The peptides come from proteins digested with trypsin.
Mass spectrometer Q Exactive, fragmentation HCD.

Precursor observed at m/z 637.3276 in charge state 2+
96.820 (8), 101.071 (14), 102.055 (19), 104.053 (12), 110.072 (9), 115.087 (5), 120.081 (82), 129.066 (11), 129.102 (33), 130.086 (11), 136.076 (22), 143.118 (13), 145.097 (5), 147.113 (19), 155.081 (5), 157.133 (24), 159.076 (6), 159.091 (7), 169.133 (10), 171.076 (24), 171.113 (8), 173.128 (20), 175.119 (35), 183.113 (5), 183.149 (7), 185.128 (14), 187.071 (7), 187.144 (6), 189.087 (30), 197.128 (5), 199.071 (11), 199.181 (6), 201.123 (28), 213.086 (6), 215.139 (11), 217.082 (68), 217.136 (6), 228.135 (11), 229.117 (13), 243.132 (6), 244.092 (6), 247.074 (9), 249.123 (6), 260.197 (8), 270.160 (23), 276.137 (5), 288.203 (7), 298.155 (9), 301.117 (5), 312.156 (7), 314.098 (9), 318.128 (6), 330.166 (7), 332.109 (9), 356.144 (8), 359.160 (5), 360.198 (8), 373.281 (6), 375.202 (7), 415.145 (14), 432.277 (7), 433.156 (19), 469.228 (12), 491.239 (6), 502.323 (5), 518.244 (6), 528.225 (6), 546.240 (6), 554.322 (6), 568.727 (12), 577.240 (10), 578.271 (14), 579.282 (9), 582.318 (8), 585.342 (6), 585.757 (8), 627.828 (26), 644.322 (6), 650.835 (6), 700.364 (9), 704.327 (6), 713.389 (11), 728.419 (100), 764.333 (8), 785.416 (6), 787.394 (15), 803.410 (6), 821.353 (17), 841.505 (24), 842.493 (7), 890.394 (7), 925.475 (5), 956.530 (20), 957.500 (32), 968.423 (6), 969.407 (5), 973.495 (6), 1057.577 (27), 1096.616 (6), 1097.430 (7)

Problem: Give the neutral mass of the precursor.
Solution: 1272.641 Da, from (m/z − 1.00728) × 2.

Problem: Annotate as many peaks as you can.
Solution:
m/z 147.113: y1
m/z 260.197: y2
m/z 373.281: y3
m/z 502.323: y4
m/z 728.419: y6
m/z 841.505: y7
m/z 956.530: y8
m/z 1057.577: y9
m/z 217.082: b2
m/z 318.128: b3
m/z 433.156: b4
m/z 546.240: b5
m/z 129.102: y1-H2O
m/z 130.086: y1-NH3
m/z 199.071: b2-H2O
m/z 415.145: b4-H2O
m/z 528.225: b5-H2O
m/z 189.087: a2
m/z 518.244: a5
m/z 312.156: internal TDL-H2O
m/z 314.098: internal DTD-H2O
m/z 330.166: internal TDL
m/z 332.109: internal DTD
m/z 356.144: internal PEE
m/z 469.228: internal LPEE
m/z 102.055: imm E

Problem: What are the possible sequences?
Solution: TDTDLPEELLK
Assignment confidence: 99%

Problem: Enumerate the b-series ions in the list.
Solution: b2, b3, b4 and b5.